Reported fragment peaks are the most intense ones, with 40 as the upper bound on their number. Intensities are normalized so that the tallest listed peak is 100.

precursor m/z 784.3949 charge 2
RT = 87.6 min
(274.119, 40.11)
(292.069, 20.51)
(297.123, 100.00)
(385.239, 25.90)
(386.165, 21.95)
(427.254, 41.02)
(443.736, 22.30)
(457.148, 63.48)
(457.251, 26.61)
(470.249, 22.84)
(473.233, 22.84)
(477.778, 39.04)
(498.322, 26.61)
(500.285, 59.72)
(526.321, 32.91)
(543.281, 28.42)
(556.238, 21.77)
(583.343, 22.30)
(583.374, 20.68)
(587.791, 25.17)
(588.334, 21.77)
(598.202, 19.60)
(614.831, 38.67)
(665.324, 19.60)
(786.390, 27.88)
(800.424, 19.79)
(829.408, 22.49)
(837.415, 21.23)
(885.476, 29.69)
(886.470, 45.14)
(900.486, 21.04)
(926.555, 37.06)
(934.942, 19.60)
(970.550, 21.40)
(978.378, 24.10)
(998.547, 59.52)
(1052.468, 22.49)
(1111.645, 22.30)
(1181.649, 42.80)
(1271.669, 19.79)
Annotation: 297.123: y2 | 457.148: y3 | 427.254: b4 | 526.321: b5 | 583.343: b6 | 885.476: b10 | 998.547: b11 | 1111.645: b12 | 1271.669: b13 | 970.550: a11
Plausible peptides: {"VVLDVGSGTGILC(cam)MF": "99%"}
PTMs: carbamidomethylation on C13 | Formula: C69H114N16O21S2 | Theoretical neutral mass: 1566.7786 Da | Precursor error: -2.1 ppm | Share of listed intensity explained: 33% | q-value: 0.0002 | Neutral mass: 1566.775 Da

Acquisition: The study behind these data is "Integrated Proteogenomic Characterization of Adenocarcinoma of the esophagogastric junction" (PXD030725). Sample source (organism): Homo sapiens. Proteomic and phosphoproteomic profiling of esophagogastric junction adenocarcinoma tumors and paired normal adjacent tissues from patients. The design supports tumor versus normal adjacent tissue comparisons and comparison of proteomic subtypes among tumors. Sample conditions: material: esophagogastric junction tissue. The sample was digested using trypsin. The mass spectrometer used for acquisition was autoflex.